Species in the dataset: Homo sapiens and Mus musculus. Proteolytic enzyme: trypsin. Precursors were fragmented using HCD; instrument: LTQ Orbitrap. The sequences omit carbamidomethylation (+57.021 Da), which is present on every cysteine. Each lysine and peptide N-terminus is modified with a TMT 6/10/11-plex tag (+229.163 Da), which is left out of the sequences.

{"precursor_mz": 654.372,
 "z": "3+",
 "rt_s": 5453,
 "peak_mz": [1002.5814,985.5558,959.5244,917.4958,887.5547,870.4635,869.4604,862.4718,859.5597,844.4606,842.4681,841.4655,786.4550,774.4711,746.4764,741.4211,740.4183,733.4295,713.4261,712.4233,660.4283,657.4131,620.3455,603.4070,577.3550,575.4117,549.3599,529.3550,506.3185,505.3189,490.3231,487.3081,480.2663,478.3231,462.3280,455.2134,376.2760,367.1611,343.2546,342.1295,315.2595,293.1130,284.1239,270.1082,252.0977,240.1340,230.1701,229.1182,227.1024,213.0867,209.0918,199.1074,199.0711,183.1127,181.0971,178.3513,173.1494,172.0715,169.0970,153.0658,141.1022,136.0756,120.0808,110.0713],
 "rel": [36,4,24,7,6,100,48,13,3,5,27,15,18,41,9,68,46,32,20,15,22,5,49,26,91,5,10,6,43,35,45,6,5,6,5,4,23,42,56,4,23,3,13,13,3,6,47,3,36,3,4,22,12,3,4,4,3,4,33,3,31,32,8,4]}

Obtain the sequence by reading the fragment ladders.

Neutral precursor mass: 1960.094 Da, from m/z 654.372 at charge 3+.

Start at 19.018 (water plus a proton) and follow the y series from the C-terminus:
y1 376.2760: +357.2582 = K(+229.16)
y2 505.3189: +129.0429 = E
y3 620.3455: +115.0266 = D
y4 733.4295: +113.0840 = L/I
y5 862.4718: +129.0423 = E
y6 959.5244: +97.0526 = P
Beyond the last y ion, up to the whole peptide (MH+): 1001.58 = a gap (residues unknown)

In the b series, reading runs from the N-terminus and begins at a proton (1.007):
b1 343.2546: +342.2473 = L/I with the terminal +229.16
b2 490.3231: +147.0685 = F
b3 603.4070: +113.0839 = L/I
b4 660.4283: +57.0213 = G
b5 774.4711: +114.0428 = N
b6 887.5547: +113.0836 = L/I
b7 1002.5814: +115.0267 = D

Assigned peptide IFIGNLDPEIDEK, theoretical mass 1960.092 Da. The steps do not tell L from I, so the letters chosen there are not shown by the ladders.

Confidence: high, 99%
Ion assignments: Imm-F (120.0808), whole tag (230.1701), a1 (315.2595), internal DPE (342.1295), b1 (343.2546), y1 (376.2760), internal LDPE (455.2134), a2 (462.3280), y6++ (480.2663), y2-H2O (487.3081), b2 (490.3231), y2 (505.3189), a3 (575.4117), b3 (603.4070), y3 (620.3455), b4 (660.4283), y4 (733.4295), a5 (746.4764), b5 (774.4711), y5-H2O (844.4606), a6 (859.5597), y5 (862.4718), b6 (887.5547), y6 (959.5244), b7-NH3 (985.5558), b7 (1002.5814)